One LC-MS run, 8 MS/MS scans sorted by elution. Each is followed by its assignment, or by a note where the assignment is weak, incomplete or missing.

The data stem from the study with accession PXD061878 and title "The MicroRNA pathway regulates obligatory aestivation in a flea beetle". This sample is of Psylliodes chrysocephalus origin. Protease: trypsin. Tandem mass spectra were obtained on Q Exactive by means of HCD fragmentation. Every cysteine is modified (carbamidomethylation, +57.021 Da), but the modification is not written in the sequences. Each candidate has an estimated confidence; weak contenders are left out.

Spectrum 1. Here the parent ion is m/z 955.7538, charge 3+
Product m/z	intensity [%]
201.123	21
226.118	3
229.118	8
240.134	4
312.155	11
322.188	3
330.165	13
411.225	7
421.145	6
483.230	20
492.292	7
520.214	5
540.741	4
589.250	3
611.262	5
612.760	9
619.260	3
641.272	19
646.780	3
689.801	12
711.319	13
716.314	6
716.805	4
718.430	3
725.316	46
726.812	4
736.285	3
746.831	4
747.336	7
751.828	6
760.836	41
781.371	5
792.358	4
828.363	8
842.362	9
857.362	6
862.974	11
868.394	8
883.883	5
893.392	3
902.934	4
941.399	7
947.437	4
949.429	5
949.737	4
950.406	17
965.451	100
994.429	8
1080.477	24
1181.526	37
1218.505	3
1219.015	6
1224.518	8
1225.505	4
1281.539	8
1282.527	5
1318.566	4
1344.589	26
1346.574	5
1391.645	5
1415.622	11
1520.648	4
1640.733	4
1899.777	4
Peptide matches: {"DITVCHMHTEGPAAYTDPSCEGIFR picked at isotope +1": "high"}
Elemental formula: C121H182N34O41S3
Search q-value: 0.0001
Ion assignments: a2+ (201.123); int. GPA (226.118); b2+ (229.118); int. PAA (240.134); b3-H2O+ (312.155); y2+ (322.188); b3+ (330.165); b4-H2O+ (411.225); y8++ (483.230); y4+ (492.292); y9++ (540.741); b10++ (612.760); b11++ (641.272); b12++ (689.801); b13-H2O++ (716.314); b13++ (725.316); b14-H2O++ (751.828); b14++ (760.836); y6+ (781.371); y14++ (792.358); b15++ (842.362); b7+ (857.362); y7+ (868.394); b16-H2O++ (883.883); b17-H2O++ (941.399); y8-H2O+ (947.437); parent-H2O+++ (949.429); parent-NH3+++ (949.737); b17++ (950.406); y8+ (965.451); b8+ (994.429); y9+ (1080.477); y10+ (1181.526); y21++ (1218.505); y21++ 13C (1219.015); b10+ (1224.518); b11+ (1281.539); y23++ (1318.566); y11+ (1344.589); y12+ (1415.622); b14+ (1520.648); y15+ (1640.733); b17+ (1899.777)

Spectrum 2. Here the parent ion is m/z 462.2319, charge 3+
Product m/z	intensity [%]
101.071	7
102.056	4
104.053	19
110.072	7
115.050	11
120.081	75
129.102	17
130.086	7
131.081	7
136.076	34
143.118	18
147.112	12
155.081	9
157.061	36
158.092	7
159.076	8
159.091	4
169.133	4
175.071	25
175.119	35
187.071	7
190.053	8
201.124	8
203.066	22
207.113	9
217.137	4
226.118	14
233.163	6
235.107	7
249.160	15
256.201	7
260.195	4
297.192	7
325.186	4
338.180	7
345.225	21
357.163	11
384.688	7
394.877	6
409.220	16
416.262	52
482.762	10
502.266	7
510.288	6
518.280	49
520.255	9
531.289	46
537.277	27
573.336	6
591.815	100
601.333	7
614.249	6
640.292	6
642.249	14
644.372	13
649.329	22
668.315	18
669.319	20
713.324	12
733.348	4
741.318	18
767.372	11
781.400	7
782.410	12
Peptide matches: no reliable match

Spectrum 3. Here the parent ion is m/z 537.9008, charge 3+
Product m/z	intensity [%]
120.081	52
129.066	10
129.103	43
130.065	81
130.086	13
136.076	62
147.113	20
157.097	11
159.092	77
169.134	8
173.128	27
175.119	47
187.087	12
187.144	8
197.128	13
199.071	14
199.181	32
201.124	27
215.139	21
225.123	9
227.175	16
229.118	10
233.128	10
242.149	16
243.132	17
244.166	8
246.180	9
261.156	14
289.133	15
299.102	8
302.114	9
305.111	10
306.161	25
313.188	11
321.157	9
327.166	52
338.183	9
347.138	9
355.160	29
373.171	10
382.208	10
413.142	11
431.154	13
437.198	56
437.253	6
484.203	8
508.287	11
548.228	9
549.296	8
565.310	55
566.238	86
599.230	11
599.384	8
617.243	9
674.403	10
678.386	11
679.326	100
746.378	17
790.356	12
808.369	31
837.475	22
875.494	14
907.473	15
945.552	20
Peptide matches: {"ESGVEDWELEMMR picked at isotope +1": "high"}
Elemental formula: C67H103N17O25S2
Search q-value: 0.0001
Ion assignments: imm. W (159.092); y1+ (175.119); b2-H2O+ (199.071); y2-NH3+ (289.133); y2+ (306.161); b4-H2O+ (355.160); b4+ (373.171); int. EDW-H2O (413.142); int. EDW (431.154); y3+ (437.198); b5-H2O+ (484.203); y4-H2O+ (548.228); y4+ (566.238); b6-H2O+ (599.230); b6+ (617.243); y5+ (679.326); y6-H2O+ (790.356); y6+ (808.369)

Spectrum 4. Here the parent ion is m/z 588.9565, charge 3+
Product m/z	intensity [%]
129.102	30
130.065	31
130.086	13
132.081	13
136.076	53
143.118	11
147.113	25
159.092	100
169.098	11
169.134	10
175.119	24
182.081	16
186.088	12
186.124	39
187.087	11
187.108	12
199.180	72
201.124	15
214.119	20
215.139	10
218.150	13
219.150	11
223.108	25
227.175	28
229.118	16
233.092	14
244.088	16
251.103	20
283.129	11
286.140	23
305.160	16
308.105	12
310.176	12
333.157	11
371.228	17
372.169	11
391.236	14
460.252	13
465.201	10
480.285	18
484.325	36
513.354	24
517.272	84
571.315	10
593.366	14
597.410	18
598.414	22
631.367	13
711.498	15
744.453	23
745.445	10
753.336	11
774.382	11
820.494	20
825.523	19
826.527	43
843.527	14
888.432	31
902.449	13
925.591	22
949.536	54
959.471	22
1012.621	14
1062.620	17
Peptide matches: {"LDGIFCVAGGWAGGNAAK picked at isotope +1": "high"}
Elemental formula: C78H118N22O23S
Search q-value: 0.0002
Ion assignments: y1-H2O+ (129.102); y1-NH3+ (130.086); y1+ (147.113); imm. W (159.092); int. AGG (186.088); a2+ (201.124); y2+ (218.150); b2+ (229.118); b3+ (286.140); int. AGGW (372.169); y5+ (460.252); y6+ (517.272); y8+ (774.382); y10+ (888.432); y11+ (959.471)

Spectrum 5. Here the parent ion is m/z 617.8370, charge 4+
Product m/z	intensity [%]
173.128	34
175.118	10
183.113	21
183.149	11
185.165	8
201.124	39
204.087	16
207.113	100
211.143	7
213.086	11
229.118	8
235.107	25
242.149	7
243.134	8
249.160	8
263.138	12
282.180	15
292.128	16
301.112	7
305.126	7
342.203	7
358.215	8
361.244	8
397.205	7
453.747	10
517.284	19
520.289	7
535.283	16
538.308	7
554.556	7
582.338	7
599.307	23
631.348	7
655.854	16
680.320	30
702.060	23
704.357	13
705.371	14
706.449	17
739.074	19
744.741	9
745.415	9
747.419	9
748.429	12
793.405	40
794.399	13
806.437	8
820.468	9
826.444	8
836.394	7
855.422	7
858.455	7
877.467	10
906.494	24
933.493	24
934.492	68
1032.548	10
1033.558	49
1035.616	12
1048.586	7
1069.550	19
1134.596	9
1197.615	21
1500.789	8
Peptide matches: {"AYQGGPLKIEVLGAYLLCMNKK picked at isotope +2": "fairly high"}
Elemental formula: C112H184N28O30S2
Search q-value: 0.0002
Ion assignments: a2+ (207.113); b2+ (235.107); int. LGA (242.149); int. GAY (292.128); int. IEV (342.203); y6++ (397.205); y7++ (453.747); y4+ (520.289); y8++ (535.283); y10++ (599.307); y11++ (655.854); y5+ (680.320); y19+++ (702.060); y20+++ (744.741); y6+ (793.405); y14++ (826.444); y7+ (906.494); y8+ (1069.550); y10+ (1197.615)

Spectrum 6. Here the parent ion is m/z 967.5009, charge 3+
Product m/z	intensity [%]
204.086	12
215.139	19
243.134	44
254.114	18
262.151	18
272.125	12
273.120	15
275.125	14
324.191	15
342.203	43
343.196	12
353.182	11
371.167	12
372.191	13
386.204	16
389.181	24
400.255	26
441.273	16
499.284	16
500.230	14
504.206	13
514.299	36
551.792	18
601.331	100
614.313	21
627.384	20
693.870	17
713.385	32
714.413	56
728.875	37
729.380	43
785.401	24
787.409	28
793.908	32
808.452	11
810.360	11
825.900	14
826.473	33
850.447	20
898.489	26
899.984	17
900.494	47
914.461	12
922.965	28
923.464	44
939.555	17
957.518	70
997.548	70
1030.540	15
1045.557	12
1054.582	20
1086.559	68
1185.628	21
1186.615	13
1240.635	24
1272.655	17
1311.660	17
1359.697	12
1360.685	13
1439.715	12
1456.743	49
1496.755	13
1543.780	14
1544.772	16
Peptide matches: {"ELVVSGQIIDPGFSPSSVEGWSINGPVK picked at isotope +2": "high"}
Elemental formula: C131H204N32O42
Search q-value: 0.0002
Ion assignments: a2+ (215.139); b2+ (243.134); int. SPS-H2O (254.114); int. SPS (272.125); int. SGQ (273.120); b3-H2O+ (324.191); b3+ (342.203); int. VVSG (343.196); int. VSGQ (372.191); int. SGQI (386.204); int. PGFS (389.181); y4+ (400.255); b4+ (441.273); y5+ (514.299); y6+ (627.384); b7+ (713.385); y7+ (714.413); y14++ (728.875); y14++ 13C (729.380); b8-H2O+ (808.452); b8+ (826.473); y8+ (900.494); y18-NH3++ (914.461); y18++ (922.965); y18++ 13C (923.464); b9+ (939.555); y9+ (957.518); b10+ (1054.582); y10+ (1086.559); y11+ (1185.628); y12+ (1272.655); y13+ (1359.697); y14-NH3+ (1439.715); y14+ (1456.743); y15+ (1543.780); y15+ 13C (1544.772)

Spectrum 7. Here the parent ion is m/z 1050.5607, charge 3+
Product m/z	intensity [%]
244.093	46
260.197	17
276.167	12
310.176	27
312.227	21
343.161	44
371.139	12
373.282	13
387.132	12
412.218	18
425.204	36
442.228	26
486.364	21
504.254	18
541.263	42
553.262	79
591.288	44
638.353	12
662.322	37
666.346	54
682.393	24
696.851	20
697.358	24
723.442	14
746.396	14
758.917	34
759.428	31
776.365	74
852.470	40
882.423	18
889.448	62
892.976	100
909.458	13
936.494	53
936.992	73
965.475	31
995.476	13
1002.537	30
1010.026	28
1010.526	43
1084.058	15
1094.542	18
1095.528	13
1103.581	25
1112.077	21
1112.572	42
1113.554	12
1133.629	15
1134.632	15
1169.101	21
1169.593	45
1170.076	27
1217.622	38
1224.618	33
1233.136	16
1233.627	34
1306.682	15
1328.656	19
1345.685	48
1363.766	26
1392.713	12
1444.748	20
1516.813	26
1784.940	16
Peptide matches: {"VIVPSNIEPIDEVLNAVQNTLLNASNNTR picked at isotope +2": "fairly high"}
Elemental formula: C135H227N39O47
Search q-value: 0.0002
Ion assignments: y2+ (276.167); b3+ (312.227); int. PSNI (412.218); y4+ (504.254); int. PSNIE (541.263); y5+ (591.288); y6+ (662.322); b7+ (723.442); y7+ (776.365); y8+ (889.448); y9+ (1002.537); y10+ (1103.581); y11+ (1217.622); b12+ (1306.682); y12-NH3+ (1328.656); y12+ (1345.685); y13+ (1444.748)

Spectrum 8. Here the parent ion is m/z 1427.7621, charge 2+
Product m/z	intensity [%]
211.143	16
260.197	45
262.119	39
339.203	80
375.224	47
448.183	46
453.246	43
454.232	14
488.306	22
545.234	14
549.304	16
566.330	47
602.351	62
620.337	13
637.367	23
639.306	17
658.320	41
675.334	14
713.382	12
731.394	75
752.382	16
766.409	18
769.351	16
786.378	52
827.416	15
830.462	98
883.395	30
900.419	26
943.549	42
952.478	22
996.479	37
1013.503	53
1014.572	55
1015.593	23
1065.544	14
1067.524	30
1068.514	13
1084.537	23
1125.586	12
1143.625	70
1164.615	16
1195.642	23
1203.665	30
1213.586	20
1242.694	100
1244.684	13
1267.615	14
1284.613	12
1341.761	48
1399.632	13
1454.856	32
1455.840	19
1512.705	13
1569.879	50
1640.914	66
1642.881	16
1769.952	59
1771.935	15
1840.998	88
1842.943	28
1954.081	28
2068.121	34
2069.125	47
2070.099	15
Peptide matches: {"FNADPLQNLAEADLVVEAIVENIDIK picked at isotope +1": "fairly high"}
Elemental formula: C127H205N31O43
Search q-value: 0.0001
Ion assignments: int. PL (211.143); y2+ (260.197); b2+ (262.119); int. PLQ (339.203); y3+ (375.224); b4+ (448.183); int. PLQN (453.246); int. DPLQ (454.232); y4+ (488.306); b5+ (545.234); int. PLQNL (566.330); y5+ (602.351); int. PLQNLA (637.367); b6+ (658.320); y6-H2O+ (713.382); y6+ (731.394); b7-NH3+ (769.351); b7+ (786.378); y7+ (830.462); b8-NH3+ (883.395); b8+ (900.419); y8+ (943.549); b9-NH3+ (996.479); b9+ (1013.503); y9+ (1014.572); b10-NH3+ (1067.524); b10+ (1084.537); y10+ (1143.625); y22++ (1203.665); b11+ (1213.586); y11+ (1242.694); b12+ (1284.613); y12+ (1341.761); y13+ (1454.856); y14+ (1569.879); y15+ (1640.914); y16+ (1769.952); y17+ (1840.998); y18+ (1954.081); y19+ (2068.121); y19+ 13C (2069.125)